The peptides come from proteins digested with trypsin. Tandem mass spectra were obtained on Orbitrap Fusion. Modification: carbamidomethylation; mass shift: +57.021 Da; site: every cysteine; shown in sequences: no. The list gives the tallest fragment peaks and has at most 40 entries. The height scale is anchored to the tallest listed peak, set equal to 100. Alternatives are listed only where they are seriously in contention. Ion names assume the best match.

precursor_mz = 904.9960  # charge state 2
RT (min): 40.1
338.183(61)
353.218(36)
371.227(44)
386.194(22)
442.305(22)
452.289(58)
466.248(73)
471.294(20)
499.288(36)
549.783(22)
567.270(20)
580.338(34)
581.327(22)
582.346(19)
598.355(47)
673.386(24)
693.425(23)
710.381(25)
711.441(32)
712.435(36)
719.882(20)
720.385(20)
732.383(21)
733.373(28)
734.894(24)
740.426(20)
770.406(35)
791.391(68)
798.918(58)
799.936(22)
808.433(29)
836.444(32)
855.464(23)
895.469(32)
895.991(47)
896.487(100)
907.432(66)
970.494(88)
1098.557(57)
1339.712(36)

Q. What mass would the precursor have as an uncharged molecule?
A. 1807.977 Da, where the mass equals 2 times (m/z − 1.00728).

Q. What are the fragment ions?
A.
mz,ion
338.183,y2
466.248,y3
970.494,y7
1098.557,y8
549.783,y8++
1339.712,y11
719.882,y12++
770.406,y13++
798.918,y14++
855.464,y15++
371.227,b4
598.355,b7
711.441,b8
353.218,b4-H2O
452.289,b5-H2O
580.338,b7-H2O
693.425,b8-H2O
895.991,precursor-H2O++
896.487,precursor-NH3++
720.385,y12++ isotope

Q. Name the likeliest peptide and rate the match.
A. VIGTVGALQYEVIQYR - firm, 99%

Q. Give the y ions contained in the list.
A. y2, y3, y7, y8, y11, y12, y13, y14 and y15.